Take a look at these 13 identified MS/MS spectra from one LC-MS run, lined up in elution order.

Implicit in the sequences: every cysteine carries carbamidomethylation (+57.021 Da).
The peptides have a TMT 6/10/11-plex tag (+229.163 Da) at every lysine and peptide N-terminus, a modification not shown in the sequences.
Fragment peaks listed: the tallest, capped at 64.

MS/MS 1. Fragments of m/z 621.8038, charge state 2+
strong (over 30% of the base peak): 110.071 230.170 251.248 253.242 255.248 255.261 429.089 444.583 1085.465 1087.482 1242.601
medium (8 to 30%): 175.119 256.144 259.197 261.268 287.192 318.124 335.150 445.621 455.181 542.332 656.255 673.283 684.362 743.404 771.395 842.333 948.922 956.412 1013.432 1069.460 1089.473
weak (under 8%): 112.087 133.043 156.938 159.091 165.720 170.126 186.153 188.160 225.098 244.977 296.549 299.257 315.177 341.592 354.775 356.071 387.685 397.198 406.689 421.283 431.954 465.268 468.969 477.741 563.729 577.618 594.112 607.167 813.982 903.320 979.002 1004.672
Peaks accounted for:
ion	m/z
y1	175.119
y2	335.150
y6	673.283
y8	956.412
b1	287.192
b5	684.362
b6	771.395
y2-17	318.124
y3-17	455.181
y6-17	656.255
y7-17	842.333
a1	259.197
a3	542.332
a6	743.404
p	1242.601
imm H	110.071
imm R-17	112.087
imm C(cam)	133.043
imm W	159.091
intact tag	230.170
Match: GPWGGSHCR, probability 99%
Explained intensity: 32%; Cleavages seen: 6 of 8; Residues the ladder does not order: P2-W3

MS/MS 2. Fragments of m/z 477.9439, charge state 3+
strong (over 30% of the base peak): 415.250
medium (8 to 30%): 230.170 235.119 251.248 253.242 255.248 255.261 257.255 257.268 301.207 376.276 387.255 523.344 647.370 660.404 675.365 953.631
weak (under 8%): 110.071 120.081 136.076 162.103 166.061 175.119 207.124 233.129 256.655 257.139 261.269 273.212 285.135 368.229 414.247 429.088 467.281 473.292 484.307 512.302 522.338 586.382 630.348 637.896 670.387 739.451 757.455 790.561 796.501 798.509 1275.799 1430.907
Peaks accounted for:
ion	m/z
y1	376.276
y2	523.344
y3	660.404
y4	757.455
b1	301.207
b2	415.250
b3	512.302
b4	675.365
a1	273.212
a2	387.255
a3	484.307
a4	647.370
int. PH-28	207.124
int. PH	235.119
int. HF-28	257.139
int. HF	285.135
imm H	110.071
imm F	120.081
imm Y	136.076
intact tag	230.170
Match: ANPYPHFK, probability 99%
Explained intensity: 63%; Cleavages seen: 7 of 7; Residues the ladder does not order: none

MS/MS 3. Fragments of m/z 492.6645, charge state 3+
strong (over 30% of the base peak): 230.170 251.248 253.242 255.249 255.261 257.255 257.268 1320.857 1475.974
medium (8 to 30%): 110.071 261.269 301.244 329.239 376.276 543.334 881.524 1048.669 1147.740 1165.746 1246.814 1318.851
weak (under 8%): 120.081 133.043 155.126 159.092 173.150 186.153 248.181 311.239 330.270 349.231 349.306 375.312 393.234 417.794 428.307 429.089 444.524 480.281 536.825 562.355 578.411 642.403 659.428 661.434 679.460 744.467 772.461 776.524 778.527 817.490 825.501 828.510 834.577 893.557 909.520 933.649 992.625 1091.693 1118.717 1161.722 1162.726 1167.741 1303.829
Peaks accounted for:
ion	m/z
y1	376.276
y3	834.577
y3^2	417.794
y4	933.649
y5	1048.669
y6	1147.740
b1	329.239
b2	428.307
b3	543.334
b4	642.403
a1	301.244
p	1475.974
intact tag	230.170
Match: VVDVTKK, probability 90%
Explained intensity: 21%; Cleavages seen: 5 of 6; Residues the ladder does not order: T5-K6

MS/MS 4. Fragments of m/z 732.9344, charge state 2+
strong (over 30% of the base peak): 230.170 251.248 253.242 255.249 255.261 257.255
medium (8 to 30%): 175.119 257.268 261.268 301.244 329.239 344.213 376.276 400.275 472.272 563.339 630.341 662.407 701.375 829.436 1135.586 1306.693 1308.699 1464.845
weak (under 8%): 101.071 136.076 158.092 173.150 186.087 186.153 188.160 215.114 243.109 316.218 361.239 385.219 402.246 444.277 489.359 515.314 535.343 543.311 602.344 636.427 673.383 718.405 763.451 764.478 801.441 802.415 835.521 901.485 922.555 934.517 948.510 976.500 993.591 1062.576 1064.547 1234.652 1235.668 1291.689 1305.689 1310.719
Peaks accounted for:
ion	m/z
y1	376.276
y2	489.359
y3	636.427
y4	764.478
y5	835.521
y6	922.555
y7	993.591
b1	344.213
b2	472.272
b3	543.311
b4	630.341
b5	701.375
b6	829.436
b7	976.500
a1	316.218
a2	444.277
a3	515.314
a4	602.344
a5	673.383
a6	801.441
a7	948.510
imm Q	101.071
intact tag	230.170
Match: NQASAQFLK, probability 99%
Explained intensity: 27%; Cleavages seen: 8 of 8; Residues the ladder does not order: none
Another precursor seems to contribute: VAYVTGGGQGIGR, 2+, precursor 732.41. Ions: y1 175.119, b2 400.275, y4 402.246, b3 563.339, b4 662.407, b5 763.451, y9 802.415, y10 901.485, b8 934.517, b9 1062.576, y11 1064.547, y12 1135.586

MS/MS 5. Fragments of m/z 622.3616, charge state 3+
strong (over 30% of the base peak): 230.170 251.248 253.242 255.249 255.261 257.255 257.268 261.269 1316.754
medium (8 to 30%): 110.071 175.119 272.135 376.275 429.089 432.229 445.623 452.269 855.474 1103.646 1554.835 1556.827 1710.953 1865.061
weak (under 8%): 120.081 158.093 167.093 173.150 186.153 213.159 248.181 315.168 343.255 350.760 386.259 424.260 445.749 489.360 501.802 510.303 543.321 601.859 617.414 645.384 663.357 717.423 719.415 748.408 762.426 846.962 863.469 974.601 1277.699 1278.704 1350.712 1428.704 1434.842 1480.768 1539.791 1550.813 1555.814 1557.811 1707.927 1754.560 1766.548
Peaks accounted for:
ion	m/z
y1	175.119
y5	663.357
y6	762.426
y7	863.469
y10^2	717.423
b2	432.229
b4^2	452.269
b5^2	501.802
b6	1103.646
b7^2	601.859
b8	1316.754
y1-17	158.093
y2-17	272.135
b6-18^2	543.321
p	1865.061
imm F	120.081
intact tag	230.170
Match: SDNKVTVNFINR, probability 99%
Explained intensity: 24%; Cleavages seen: 7 of 11; Residues the ladder does not order: S1-D2, N3-K4, F9-N11

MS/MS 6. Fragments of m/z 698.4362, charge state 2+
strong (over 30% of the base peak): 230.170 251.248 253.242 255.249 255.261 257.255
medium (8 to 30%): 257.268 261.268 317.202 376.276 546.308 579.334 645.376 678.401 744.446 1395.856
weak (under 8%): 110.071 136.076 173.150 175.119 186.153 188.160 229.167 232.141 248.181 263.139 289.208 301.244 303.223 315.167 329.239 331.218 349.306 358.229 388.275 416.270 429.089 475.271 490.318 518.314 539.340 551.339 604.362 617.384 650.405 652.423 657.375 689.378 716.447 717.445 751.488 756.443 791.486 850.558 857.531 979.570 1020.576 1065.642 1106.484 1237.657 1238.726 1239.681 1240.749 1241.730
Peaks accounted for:
ion	m/z
y1	376.276
y2	539.340
y3	652.423
y4	751.488
y5	850.558
y8	1065.642
b1	331.218
b3	475.271
b4	546.308
b5	645.376
b6	744.446
b7	857.531
a1	303.223
a4	518.314
a5	617.384
a6	716.447
p	1395.856
imm Y	136.076
intact tag	230.170
Match: TSGAVVIYK, probability 90%
Explained intensity: 25%; Cleavages seen: 7 of 8; Residues the ladder does not order: S2-G3

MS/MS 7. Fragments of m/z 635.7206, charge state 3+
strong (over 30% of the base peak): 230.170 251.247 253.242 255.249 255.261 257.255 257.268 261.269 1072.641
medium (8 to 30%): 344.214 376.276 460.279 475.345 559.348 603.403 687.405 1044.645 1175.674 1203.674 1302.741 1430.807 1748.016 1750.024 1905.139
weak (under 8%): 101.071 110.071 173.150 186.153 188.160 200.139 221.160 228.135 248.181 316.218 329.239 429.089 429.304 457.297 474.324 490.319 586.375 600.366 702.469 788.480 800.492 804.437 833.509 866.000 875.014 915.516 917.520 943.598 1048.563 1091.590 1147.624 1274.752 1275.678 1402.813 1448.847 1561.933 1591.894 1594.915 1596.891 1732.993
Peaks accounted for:
ion	m/z
y1	376.276
y2	475.345
y3	603.403
y4	702.469
y5	833.509
y7	1091.590
y8	1448.847
y9	1561.933
b1	344.214
b2	457.297
b4	943.598
b5	1072.641
b6	1203.674
b7	1302.741
b8	1430.807
y3-17	586.375
a1	316.218
a2	429.304
a5	1044.645
a7	1274.752
a8	1402.813
p	1905.139
imm Q	101.071
intact tag	230.170
Match: NLKEEMVQVK, probability 99%
Explained intensity: 33%; Cleavages seen: 9 of 9; Residues the ladder does not order: none

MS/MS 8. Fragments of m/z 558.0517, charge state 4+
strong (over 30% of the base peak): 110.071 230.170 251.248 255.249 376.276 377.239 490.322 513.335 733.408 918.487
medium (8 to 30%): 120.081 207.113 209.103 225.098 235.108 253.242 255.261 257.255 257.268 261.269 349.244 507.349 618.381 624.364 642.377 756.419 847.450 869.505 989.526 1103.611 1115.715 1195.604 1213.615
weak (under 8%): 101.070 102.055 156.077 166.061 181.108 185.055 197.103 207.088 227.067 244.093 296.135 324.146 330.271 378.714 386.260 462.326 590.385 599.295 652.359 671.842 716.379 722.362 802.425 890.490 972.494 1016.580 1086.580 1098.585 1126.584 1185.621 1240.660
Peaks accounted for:
ion	m/z
y1	376.276
y2	513.335
y3	642.377
y4	756.419
y4^2	378.714
y5	869.505
y6	1016.580
y7	1103.611
y8	1240.660
b1	377.239
b2	490.322
b3	618.381
b4	733.408
b5	847.450
b6	918.487
b7	989.526
b8	1126.584
b9	1213.615
y3-18	624.364
y7-17	1086.580
b4-17	716.379
b7-17	972.494
b9-18	1195.604
b10-18^2	671.842
a1	349.244
a2	462.326
a3	590.385
a6	890.490
a8	1098.585
a9	1185.621
int. AH-28	181.108
int. HS-28	197.103
int. HS-18	207.088
int. SF-28	207.113
int. AH	209.103
int. HS	225.098
int. SF	235.108
int. QD	244.093
int. AHS	296.135
imm Q	101.070
imm E	102.055
imm H	110.071
imm F	120.081
intact tag	230.170
Match: FLQDNAAHSFLNEHK, probability 99%
Explained intensity: 77%; Cleavages seen: 14 of 14; Residues the ladder does not order: none

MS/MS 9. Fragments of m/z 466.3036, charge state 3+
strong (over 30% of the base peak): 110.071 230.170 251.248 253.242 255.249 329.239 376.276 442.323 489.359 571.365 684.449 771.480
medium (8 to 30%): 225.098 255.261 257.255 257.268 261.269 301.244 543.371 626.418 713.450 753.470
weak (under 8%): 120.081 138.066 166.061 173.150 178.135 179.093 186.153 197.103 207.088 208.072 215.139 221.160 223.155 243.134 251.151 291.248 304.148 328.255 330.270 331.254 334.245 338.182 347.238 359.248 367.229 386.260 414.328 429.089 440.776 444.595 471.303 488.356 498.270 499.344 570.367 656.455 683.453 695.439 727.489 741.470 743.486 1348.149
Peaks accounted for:
ion	m/z
y1	376.276
y2	489.359
y3	626.418
y4	713.450
b1	329.239
b2	442.323
b3	571.365
b4	684.449
b5	771.480
y1-17	359.248
y4-18	695.439
b5-18	753.470
a1	301.244
a2	414.328
a3	543.371
a4	656.455
a5	743.486
int. SH-28	197.103
int. SH-18	207.088
int. LE-28	215.139
int. HL-28	223.155
int. SH	225.098
int. LE	243.134
int. HL	251.151
int. LSH	338.182
imm H	110.071
intact tag	230.170
Match: VLELSHLK, probability 99%
Explained intensity: 73%; Cleavages seen: 7 of 7; Residues the ladder does not order: none

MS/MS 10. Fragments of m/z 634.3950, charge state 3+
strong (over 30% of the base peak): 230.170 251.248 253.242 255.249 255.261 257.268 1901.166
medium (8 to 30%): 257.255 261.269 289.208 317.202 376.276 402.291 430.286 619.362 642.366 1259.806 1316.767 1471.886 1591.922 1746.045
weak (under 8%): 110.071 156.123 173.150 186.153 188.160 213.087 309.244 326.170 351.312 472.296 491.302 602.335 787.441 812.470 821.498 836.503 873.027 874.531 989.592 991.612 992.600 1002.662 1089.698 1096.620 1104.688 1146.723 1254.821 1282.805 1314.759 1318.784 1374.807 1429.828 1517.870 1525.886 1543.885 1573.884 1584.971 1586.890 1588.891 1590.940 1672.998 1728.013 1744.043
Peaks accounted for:
ion	m/z
y1	376.276
y2	491.302
y3	619.362
y5	1089.698
y6	1146.723
y7	1259.806
y9	1471.886
y10	1584.971
b1	317.202
b2	430.286
b4	642.366
b6	812.470
b8	1282.805
b10	1525.886
y3-17	602.335
a1	289.208
a2	402.291
a8	1254.821
p	1901.166
int. LPD	326.170
intact tag	230.170
Match: SLPDLGLKQDK, probability 99%
Explained intensity: 32%; Cleavages seen: 8 of 10; Residues the ladder does not order: P3-D4, L7-K8

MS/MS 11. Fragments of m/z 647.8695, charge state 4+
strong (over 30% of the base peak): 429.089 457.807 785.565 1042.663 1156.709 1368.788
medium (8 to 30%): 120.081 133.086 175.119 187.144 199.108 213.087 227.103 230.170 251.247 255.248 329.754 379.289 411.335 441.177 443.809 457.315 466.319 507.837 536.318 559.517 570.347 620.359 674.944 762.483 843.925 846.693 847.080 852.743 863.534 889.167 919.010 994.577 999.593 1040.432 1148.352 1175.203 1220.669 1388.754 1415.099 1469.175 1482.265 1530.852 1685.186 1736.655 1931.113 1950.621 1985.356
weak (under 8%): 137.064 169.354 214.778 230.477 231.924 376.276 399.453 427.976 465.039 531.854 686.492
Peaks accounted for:
ion	m/z
y1	175.119
y4	536.318
y6	762.483
y7	863.534
y8	994.577
y10	1220.669
b2	686.492
b3	785.565
b4^2	457.807
b5	1042.663
b6	1156.709
b8	1368.788
b6-17^2	570.347
int. PE-28	199.108
int. PD	213.087
int. PE	227.103
imm F	120.081
intact tag	230.170
Match: KVVEQNPDPEMTLLTFLR, probability 99%
Explained intensity: 52%; Cleavages seen: 11 of 17; Residues the ladder does not order: K1-V2, P7-D8, P9-E10, T15-L17

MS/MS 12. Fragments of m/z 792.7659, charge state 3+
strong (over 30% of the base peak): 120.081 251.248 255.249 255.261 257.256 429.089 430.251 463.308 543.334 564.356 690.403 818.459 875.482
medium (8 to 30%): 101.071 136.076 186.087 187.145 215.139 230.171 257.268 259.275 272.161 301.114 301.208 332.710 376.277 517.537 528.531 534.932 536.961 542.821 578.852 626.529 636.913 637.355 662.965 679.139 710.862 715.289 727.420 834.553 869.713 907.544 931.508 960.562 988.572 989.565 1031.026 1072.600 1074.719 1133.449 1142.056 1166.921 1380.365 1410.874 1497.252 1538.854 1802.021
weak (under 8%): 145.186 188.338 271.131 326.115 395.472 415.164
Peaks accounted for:
ion	m/z
y1	376.277
y2	463.308
y3	564.356
y4	727.420
y6	931.508
b1	301.208
b2	430.251
b3	543.334
b4	690.403
b5	818.459
b6	875.482
b7	988.572
int. QG	186.087
int. LT-28	187.145
int. LT	215.139
int. GLT	272.161
int. DQG	301.114
imm Q	101.071
imm F	120.081
imm Y	136.076
intact tag	230.171
Match: AEIFQGLTLDQGFYTSK, probability 99%
Explained intensity: 50%; Cleavages seen: 12 of 16; Residues the ladder does not order: T8-Q11, G12-F13

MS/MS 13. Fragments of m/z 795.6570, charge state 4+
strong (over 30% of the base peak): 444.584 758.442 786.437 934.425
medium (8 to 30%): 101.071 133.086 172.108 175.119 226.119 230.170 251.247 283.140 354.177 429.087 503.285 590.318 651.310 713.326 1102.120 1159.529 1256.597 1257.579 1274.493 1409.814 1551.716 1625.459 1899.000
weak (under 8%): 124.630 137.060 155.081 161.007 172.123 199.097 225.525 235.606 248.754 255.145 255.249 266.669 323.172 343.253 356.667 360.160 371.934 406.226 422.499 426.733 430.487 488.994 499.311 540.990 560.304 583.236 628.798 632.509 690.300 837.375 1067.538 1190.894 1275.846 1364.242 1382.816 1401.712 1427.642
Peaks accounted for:
ion	m/z
y1	175.119
y5	651.310
y7	837.375
y8	934.425
y10	1159.529
y11	1256.597
y11^2	628.798
b1	343.253
b2	503.285
b3	590.318
b5	786.437
a5	758.442
int. PGQ	283.140
int. PPQ	323.172
int. PGQA	354.177
int. LMD	360.160
imm Q	101.071
intact tag	230.170
Match: LCSPVPGQALMDLVVNPPQPGEPSYER, probability 90%
Explained intensity: 47%; Cleavages seen: 10 of 26; Residues the ladder does not order: P4-V5, P6-N16, P18-Q19, G21-E22, P23-E26

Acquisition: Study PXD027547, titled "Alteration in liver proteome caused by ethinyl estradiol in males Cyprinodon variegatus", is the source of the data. Sampled organism(s): Cyprinodon variegatus. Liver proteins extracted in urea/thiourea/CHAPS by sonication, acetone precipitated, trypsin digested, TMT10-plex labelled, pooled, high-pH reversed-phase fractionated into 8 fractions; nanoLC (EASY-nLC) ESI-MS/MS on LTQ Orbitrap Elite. The sample: run type: fraction series; material: liver; sex: male; TMT mix: 5 ethinyl estradiol 100 ng/L pools and 5 solvent control (DMSO) pools; time: 7 days exposure. enzyme=trypsin. Instrument = LTQ Orbitrap Elite.